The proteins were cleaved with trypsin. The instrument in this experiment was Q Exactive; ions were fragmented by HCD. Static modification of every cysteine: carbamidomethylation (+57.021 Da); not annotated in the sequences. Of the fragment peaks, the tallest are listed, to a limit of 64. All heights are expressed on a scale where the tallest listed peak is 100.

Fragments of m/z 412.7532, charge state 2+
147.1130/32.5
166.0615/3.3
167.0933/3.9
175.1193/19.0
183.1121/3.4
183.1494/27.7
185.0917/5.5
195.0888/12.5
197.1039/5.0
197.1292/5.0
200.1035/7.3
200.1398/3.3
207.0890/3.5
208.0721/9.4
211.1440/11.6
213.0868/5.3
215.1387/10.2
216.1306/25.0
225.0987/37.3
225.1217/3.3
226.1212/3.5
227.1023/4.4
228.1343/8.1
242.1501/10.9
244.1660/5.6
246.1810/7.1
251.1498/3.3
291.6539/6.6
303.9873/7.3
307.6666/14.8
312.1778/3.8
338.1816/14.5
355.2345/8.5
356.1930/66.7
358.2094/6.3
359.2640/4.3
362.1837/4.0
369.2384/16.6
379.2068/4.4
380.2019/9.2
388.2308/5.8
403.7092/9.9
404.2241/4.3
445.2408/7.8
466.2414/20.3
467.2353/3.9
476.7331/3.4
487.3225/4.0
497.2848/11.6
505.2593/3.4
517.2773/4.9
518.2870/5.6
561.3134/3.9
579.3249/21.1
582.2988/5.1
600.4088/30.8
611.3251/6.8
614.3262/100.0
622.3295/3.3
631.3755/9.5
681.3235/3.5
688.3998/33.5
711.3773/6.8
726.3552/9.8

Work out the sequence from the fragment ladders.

The precursor appears at m/z 412.7532 with charge 2+; its neutral mass is 823.492 Da.

Reading the y ions from the C-terminus, with water plus a proton (19.018) as the start:
y1 147.1130: +128.0952 = K
y2 246.1810: +99.0680 = V
y3 359.2640: +113.0830 = L/I
y4 487.3225: +128.0585 = Q
y5 600.4088: +113.0863 = L/I
From the last y ion to the whole peptide (MH+): 224.09 = a gap that may be H + S (this step gives no order)

b fragments, read from the N-terminus, starting with one proton (1.007):
b2 225.0987: +224.0914 = a gap that may be H + S (this step gives no order)
b3 338.1816: +113.0829 = L/I
b4 466.2414: +128.0598 = Q
b5 579.3249: +113.0835 = L/I
Subtracting water and the last b ion from MH+: 227.16 = a gap that may be K + V (this step gives no order)

The steps fix [224.0914 Da]LQLVK, where a mass stands for residues that they leave open. Mass does not tell L from I, so L stands for either.

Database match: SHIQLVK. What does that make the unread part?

224.0914: SH, 224.091 by calculation
Its calculated mass is 823.492 Da, and the precursor gives 823.492.

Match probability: 0.99
Annotated peaks:
147.11: y1+
197.10: a2+
207.09: b2-H2O+
225.10: b2+
244.17: y4++
246.18: y2+
338.18: b3+
355.23: internal-IQL
359.26: y3+
369.24: y6++
379.21: internal-HIQ
466.24: b4+
487.32: y4+
561.31: b5-H2O+
579.32: b5+
600.41: y5+